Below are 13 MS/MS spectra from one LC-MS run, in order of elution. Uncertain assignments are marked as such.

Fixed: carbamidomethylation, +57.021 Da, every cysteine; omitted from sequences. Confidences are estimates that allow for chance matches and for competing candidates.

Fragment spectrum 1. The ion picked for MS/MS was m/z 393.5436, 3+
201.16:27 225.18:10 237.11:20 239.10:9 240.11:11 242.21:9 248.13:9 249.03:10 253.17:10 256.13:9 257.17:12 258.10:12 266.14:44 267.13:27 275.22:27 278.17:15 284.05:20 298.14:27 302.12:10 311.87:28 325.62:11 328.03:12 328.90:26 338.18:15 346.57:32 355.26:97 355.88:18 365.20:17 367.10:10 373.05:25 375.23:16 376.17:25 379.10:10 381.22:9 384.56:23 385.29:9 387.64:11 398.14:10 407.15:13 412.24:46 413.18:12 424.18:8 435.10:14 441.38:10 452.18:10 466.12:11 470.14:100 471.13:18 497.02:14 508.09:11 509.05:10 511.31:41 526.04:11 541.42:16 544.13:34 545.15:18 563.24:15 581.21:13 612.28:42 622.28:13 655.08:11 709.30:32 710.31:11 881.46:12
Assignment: PAEGDPTVHKK (prob. 99%)
Monoisotopic mass: 1177.6091 Da
Matched intensity: 41%
Protein: 2-oxoglutarate dehydrogenase E1 component (odhA, P23129)
Organism: Bacillus subtilis
Peptide ends: one end was not made by the enzyme
Identified fragments: 470.14 -> b5, 355.26 -> y6 2+, 412.24 -> y3, 612.28 -> y5, 511.31 -> y4, 709.30 -> y6, 275.22 -> y2, 298.14 -> b3, 284.05 -> b6 2+, 471.13 -> b5 isotope, 541.42 -> y10 2+, 881.46 -> y8, 413.18 -> y3 isotope, 257.17 -> y2-H2O, 710.31 -> y6 isotope, 441.38 -> y8 2+

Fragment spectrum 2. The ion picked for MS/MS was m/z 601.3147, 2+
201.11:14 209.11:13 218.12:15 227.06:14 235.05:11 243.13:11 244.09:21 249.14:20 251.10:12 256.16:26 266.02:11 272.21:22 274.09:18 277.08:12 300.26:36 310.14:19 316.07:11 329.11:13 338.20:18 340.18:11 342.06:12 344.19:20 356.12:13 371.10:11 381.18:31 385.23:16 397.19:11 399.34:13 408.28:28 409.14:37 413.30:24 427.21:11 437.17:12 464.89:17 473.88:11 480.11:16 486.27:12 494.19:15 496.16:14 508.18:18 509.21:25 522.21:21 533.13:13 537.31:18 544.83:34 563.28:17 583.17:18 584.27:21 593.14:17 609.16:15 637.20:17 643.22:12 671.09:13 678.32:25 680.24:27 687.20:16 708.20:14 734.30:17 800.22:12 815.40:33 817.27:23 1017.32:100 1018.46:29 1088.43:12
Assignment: IAAEHALDAYK (prob. 99%)
Monoisotopic mass: 1200.6139 Da
Matched intensity: 36%
Protein: Toxin YwqJ (ywqJ, P96722)
Organism: Bacillus subtilis
Peptide ends: one end was not made by the enzyme
Identified fragments: 1017.32 -> y9, 409.14 -> y7 2+, 544.83 -> y10 2+, 381.18 -> y3, 1018.46 -> y9 isotope, 680.24 -> y6, 256.16 -> b3, 509.21 -> y9 2+, 817.27 -> y7, 522.21 -> b5, 310.14 -> y2, 385.23 -> b4, 609.16 -> y5, 496.16 -> y4, 1088.43 -> y10, 473.88 -> y8 2+

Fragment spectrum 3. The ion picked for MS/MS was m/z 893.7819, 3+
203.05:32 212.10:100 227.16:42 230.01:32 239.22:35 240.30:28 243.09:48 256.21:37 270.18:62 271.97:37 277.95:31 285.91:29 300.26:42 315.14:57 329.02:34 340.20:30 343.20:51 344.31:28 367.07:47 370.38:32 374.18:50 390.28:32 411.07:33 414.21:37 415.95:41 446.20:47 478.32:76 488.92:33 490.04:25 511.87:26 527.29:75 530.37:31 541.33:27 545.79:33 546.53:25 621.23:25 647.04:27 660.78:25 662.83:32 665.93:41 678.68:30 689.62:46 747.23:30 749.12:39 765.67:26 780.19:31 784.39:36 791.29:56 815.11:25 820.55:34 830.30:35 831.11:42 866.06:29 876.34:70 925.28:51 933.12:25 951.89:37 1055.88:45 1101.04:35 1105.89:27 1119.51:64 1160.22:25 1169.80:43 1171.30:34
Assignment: ATGLVATSEITHATPASFGSHDHSRK selected as M+1 (prob. 85%); or other (prob. 15%)
Monoisotopic mass: 2677.3208 Da
Matched intensity: 15%
Protein: Alkaline phosphatase 3 (phoB, P19405)
Organism: Bacillus subtilis
Identified fragments: 527.29 -> y4, 1119.51 -> y21 2+, 343.20 -> b4, 925.28 -> y17 2+, 830.30 -> b9, 545.79 -> y15 3+, 390.28 -> y3, 230.01 -> b3

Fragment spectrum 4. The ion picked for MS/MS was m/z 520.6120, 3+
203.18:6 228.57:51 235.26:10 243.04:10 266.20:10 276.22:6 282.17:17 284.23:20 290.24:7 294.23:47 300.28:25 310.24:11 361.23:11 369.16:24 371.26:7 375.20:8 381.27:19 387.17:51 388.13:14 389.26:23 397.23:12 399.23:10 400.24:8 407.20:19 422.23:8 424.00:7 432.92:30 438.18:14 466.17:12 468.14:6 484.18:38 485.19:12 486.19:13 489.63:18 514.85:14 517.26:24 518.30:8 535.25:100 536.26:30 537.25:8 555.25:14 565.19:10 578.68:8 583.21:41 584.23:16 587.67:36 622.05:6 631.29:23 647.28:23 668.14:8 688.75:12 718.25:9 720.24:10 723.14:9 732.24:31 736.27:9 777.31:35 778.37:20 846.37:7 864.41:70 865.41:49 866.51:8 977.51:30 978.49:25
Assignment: PSDSPVLSGGKPGPHK (prob. 99%)
Monoisotopic mass: 1558.8104 Da
Matched intensity: 64%
Protein: Cysteine synthase (cysK, P37887)
Organism: Bacillus subtilis
Peptide ends: one end was not made by the enzyme
Identified fragments: 535.25 -> y5, 864.41 -> y9, 387.17 -> b4, 865.41 -> y9 isotope, 583.21 -> b6, 484.18 -> b5, 587.67 -> y12 2+, 777.31 -> y8, 732.24 -> y15 2+, 977.51 -> y10, 536.26 -> y5 isotope, 432.92 -> y9 2+, 517.26 -> y5-H2O, 369.16 -> b4-H2O, 389.26 -> y8 2+, 631.29 -> y13 2+, 284.23 -> y2, 778.37 -> y8 isotope, 381.27 -> y3, 584.23 -> b6 isotope, 555.25 -> a6, 438.18 -> y4, 514.85 -> precursor-H2O 3+, 388.13 -> b4 isotope, 485.19 -> b5 isotope, 466.17 -> b5-H2O, 565.19 -> b6-H2O, 720.24 -> y7, 846.37 -> y9-H2O, 622.05 -> y13-H2O 2+

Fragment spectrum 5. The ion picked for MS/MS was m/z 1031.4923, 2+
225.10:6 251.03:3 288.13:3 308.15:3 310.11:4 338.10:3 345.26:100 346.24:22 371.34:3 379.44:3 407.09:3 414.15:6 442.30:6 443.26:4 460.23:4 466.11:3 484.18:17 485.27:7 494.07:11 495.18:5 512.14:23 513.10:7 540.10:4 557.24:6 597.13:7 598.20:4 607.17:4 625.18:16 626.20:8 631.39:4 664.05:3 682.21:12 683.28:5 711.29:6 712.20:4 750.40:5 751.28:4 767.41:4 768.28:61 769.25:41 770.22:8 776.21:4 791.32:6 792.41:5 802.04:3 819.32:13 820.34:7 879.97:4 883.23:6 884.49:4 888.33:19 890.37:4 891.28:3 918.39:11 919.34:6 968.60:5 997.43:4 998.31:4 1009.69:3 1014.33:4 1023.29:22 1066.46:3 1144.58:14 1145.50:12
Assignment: TADSHLGHVFNDGPGPN[+0.9840]GLR (prob. 95%)
Monoisotopic mass: 2060.9664 Da
Matched intensity: 67%
Protein: Peptide methionine sulfoxide reductase MsrB (msrB, P54155)
Organism: Bacillus subtilis
Identified fragments: 345.26 -> y3, 768.28 -> y8, 512.14 -> b5, 1023.29 -> precursor-NH3 2+, 888.33 -> y17 2+ or b18 2+, 484.18 -> a5, 625.18 -> b6, 1144.58 -> y11, 819.32 -> b8, 682.21 -> b7, 1145.50 -> y11 isotope, 918.39 -> b9, 494.07 -> b5-H2O, 626.20 -> b6 isotope, 820.34 -> b8 isotope, 513.10 -> b5 isotope, 919.34 -> b9 isotope, 791.32 -> a8, 711.29 -> y7, 557.24 -> y5, 883.23 -> y9, 750.40 -> y8-H2O, 495.18 -> b5-H2O isotope, 683.28 -> b7 isotope, 460.23 -> y4, 890.37 -> a9, 997.43 -> y10, 607.17 -> b6-H2O

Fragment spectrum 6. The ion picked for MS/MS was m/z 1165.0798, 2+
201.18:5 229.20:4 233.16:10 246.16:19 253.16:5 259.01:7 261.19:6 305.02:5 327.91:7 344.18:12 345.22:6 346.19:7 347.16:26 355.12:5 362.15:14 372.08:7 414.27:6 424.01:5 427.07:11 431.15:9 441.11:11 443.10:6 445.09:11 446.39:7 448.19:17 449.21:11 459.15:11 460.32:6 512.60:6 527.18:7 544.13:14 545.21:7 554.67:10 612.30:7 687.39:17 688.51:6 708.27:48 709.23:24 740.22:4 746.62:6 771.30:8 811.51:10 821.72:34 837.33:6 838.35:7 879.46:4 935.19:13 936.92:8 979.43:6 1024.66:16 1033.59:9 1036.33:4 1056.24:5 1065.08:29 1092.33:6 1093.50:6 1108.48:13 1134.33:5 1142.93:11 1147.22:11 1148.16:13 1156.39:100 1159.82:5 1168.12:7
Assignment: LSGNSIDTNN[+0.9840]GYRVEPYTTVK (prob. 75%); or LSGNSIDTN[+0.9840]NGYRVEPYTTVK (prob. 15%); or other (prob. 10%)
Protein: Poly(glycerol-phosphate) alpha-glucosyltransferase (tagE, P13484)
Organism: Bacillus subtilis
Identified fragments, assuming the first: 1156.39 -> precursor-H2O 2+, 708.27 -> y6, 821.72 -> y14 2+, 1065.08 -> y19 2+, 347.16 -> y3, 709.23 -> y6 isotope, 246.16 -> y2, 687.39 -> b7, 448.19 -> y4, 1108.48 -> y20 2+, 344.18 -> a4, 441.11 -> b5-H2O, 459.15 -> b5, 811.51 -> b15 2+, 431.15 -> a5 or y4-NH3, 771.30 -> b8-NH3, 372.08 -> b4, 837.33 -> y7, 688.51 -> b7 isotope, 979.43 -> y17 2+, 355.12 -> b4-NH3, 201.18 -> b2, 879.46 -> y15 2+

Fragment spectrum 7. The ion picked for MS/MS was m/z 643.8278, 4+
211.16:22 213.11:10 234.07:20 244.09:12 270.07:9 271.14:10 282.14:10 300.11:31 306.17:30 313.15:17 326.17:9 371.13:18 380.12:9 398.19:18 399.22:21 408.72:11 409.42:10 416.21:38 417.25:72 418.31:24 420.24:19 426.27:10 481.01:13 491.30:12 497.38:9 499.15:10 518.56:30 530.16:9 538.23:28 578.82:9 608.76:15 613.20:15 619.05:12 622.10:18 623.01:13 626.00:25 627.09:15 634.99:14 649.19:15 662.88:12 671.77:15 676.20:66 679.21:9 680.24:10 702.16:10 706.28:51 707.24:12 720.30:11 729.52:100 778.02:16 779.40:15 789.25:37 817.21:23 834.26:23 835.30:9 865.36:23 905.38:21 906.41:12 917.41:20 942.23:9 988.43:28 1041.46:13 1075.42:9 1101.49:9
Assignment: AVKEDHVYVN[+0.9840]SVDPLAQGGTAWSK (prob. 75%); or AVKEDHVYVNSVDPLAQGGTAWSK selected as M+1 (prob. 10%); or other (prob. 15%)
Protein: Iron-uptake system-binding protein (feuA, P40409)
Organism: Bacillus subtilis
Identified fragments, assuming the first: 729.52 -> b13 2+, 706.28 -> y7, 834.26 -> y8 or b15 2+, 905.38 -> y9, 234.07 -> y2, 420.24 -> y3, 778.02 -> b14 2+, 649.19 -> y6, 779.40 -> b7, 671.77 -> b12 2+, 1041.46 -> b9 or b20 2+, 662.88 -> b12-H2O 2+, 906.41 -> y9 isotope, 707.24 -> y7 isotope, 491.30 -> y4, 720.30 -> b13-H2O 2+, 282.14 -> b3-NH3, 271.14 -> a3, 680.24 -> b6, 578.82 -> b10 2+

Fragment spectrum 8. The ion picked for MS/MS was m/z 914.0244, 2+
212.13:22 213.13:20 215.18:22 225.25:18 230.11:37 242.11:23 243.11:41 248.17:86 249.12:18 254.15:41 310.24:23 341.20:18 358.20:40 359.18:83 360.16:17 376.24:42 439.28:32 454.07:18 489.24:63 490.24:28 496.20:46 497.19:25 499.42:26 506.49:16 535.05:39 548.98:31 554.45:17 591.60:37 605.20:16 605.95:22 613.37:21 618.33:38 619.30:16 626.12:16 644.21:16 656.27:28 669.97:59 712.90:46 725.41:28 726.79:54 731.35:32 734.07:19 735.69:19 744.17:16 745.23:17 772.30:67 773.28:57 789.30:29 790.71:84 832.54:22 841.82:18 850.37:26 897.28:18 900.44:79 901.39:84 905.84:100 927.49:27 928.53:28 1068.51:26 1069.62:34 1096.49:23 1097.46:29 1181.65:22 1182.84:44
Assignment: PRLEFEKPVIELQTK (prob. 99%)
Monoisotopic mass: 1826.0302 Da
Matched intensity: 33%
Protein: Acetyl-coenzyme A carboxylase carboxyl transferase subunit alpha (accA, O34847)
Organism: Bacillus subtilis
Peptide ends: one end was not made by the enzyme
Identified fragments: 248.17 -> y2, 900.44 -> b7, 772.30 -> b6, 489.24 -> y4, 669.97 -> b11 2+, 496.20 -> b4, 376.24 -> y3, 254.15 -> b2, 618.33 -> y5, 731.35 -> y6, 548.98 -> b9 2+, 490.24 -> y4 isotope, 927.49 -> y8, 499.42 -> b8 2+, 1096.49 -> b9, 1181.65 -> a10, 619.30 -> y5 isotope

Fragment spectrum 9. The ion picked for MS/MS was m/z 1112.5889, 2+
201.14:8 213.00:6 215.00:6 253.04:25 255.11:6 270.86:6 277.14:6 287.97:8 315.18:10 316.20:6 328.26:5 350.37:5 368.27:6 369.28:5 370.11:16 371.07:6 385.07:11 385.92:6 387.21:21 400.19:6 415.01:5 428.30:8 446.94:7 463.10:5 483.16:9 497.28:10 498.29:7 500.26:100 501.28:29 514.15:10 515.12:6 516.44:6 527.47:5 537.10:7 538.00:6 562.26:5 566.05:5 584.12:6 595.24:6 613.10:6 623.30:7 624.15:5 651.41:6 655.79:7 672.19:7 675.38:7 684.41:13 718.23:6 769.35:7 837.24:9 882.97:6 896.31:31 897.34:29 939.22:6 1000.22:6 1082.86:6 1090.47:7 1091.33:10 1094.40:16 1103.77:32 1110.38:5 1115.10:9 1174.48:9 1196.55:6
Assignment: LRDEVAPDTLLTINGDIPDR selected as M+1 (prob. 99%)
Monoisotopic mass: 2222.1543 Da
Matched intensity: 46%
Protein: Probable tRNA-dihydrouridine synthase 2 (dus2, O31546)
Organism: Bacillus subtilis
Identified fragments: 500.26 -> y4, 896.31 -> b8, 501.28 -> y4 isotope, 253.04 -> b2-NH3, 387.21 -> y3, 370.11 -> y3-NH3, 684.41 -> b6, 385.07 -> b3, 497.28 -> b4-NH3, 514.15 -> b4, 483.16 -> y4-NH3, 769.35 -> y7-NH3, 672.19 -> y6, 368.27 -> b3-NH3, 595.24 -> b5-H2O, 371.07 -> y3-NH3 isotope, 1110.38 -> b10

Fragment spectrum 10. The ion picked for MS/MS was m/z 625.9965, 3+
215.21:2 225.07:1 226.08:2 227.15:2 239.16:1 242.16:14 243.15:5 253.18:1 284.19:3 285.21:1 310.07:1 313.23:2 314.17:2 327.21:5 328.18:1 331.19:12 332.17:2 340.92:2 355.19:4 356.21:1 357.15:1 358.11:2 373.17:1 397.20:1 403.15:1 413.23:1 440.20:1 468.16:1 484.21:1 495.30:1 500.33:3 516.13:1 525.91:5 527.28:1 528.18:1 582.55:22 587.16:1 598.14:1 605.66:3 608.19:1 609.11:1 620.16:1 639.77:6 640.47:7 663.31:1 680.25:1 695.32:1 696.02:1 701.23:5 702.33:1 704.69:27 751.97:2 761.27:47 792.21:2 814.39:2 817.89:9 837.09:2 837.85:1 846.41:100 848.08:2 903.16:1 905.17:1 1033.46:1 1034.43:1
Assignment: none found

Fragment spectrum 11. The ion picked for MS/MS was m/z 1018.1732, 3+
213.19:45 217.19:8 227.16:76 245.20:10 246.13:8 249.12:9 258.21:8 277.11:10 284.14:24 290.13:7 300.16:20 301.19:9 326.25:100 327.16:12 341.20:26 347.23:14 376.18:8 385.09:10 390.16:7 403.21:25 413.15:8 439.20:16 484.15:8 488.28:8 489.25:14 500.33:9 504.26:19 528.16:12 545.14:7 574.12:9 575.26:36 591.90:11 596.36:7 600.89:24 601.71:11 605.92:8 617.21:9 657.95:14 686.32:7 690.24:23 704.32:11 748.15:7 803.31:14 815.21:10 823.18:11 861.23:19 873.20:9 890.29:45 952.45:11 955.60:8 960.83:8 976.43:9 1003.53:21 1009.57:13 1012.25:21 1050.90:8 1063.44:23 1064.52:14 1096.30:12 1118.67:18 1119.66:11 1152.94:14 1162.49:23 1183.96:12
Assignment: LGELCLEHGVTVVSDEIHSDLMLYGHK selected as M+1 (prob. 99%)
Monoisotopic mass: 3050.4841 Da
Matched intensity: 24%
Protein: Cystathionine beta-lyase PatB (patB, Q08432)
Organism: Bacillus subtilis
Identified fragments: 341.20 -> y3, 284.14 -> y2, 600.89 -> y10 2+, 1063.44 -> y9, 300.16 -> b3, 504.26 -> y4, 1064.52 -> y9 isotope, 1009.57 -> b9, 1096.30 -> b20 2+, 952.45 -> b8, 704.32 -> b13 2+, 823.18 -> y14 2+, 976.43 -> y8, 617.21 -> y5, 413.15 -> b4, 1050.90 -> y19 2+, 748.15 -> b14 2+, 686.32 -> b6

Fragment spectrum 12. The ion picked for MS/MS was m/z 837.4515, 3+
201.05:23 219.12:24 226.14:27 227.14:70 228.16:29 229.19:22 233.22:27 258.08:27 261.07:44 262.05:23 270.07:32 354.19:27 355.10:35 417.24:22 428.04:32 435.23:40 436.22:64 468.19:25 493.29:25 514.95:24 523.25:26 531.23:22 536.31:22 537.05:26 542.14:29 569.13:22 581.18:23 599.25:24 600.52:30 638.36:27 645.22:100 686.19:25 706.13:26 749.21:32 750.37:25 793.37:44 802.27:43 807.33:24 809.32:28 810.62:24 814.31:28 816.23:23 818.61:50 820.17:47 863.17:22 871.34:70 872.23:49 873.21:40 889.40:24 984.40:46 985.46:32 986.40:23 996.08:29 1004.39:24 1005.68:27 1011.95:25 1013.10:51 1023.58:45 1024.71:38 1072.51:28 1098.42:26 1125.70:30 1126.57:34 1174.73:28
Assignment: KWVHYGLTSTDVVDTALSYLLK selected as M+1 (prob. 30%); or other (prob. 70%)
Identified fragments: 645.22 -> b11 2+, 1023.58 -> y9, 1024.71 -> y9 isotope, 1125.70 -> b20 2+, 1072.51 -> b9, 537.05 -> b9 2+, 1098.42 -> y20 2+, 493.29 -> b8 2+, 807.33 -> y7, 536.31 -> y4

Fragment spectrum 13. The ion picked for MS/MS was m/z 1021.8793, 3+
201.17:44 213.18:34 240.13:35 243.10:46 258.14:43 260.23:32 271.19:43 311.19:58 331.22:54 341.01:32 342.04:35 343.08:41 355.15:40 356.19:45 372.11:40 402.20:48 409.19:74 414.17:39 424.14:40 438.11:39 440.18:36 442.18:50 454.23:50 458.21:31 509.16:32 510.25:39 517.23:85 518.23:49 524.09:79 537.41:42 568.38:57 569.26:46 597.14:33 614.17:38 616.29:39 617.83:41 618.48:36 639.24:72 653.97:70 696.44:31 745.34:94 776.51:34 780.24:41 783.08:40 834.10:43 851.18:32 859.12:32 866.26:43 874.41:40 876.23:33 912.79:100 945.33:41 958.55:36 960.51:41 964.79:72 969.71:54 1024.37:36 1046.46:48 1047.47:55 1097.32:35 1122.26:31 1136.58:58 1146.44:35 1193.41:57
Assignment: VPTPNVSLVDLVAELNQEVTAEEVN[+0.9840]AALK (prob. 90%)
Monoisotopic mass: 3062.6023 Da
Matched intensity: 20%
Protein: Glyceraldehyde-3-phosphate dehydrogenase 1 (gapA, P09124)
Organism: Bacillus subtilis
Identified fragments: 745.34 -> y7, 517.23 -> y5, 964.79 -> y18 2+, 331.22 -> y3, 1046.46 -> y10, 402.20 -> y4, 945.33 -> y9, 874.41 -> y8, 616.29 -> y6, 260.23 -> y2, 509.16 -> b5

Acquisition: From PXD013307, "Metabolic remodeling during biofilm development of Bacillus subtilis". The biological source of the sample is Bacillus subtilis subsp. subtilis NCIB 3610 = ATCC 6051 = DSM 10. The sample: strain: NCIB 3610; material: pellicle biofilm cells; time: 28 h. Peptides were produced with trypsin as the protease. Peptides were fragmented with HCD. Fragment m/z values are accurate only to about 0.5.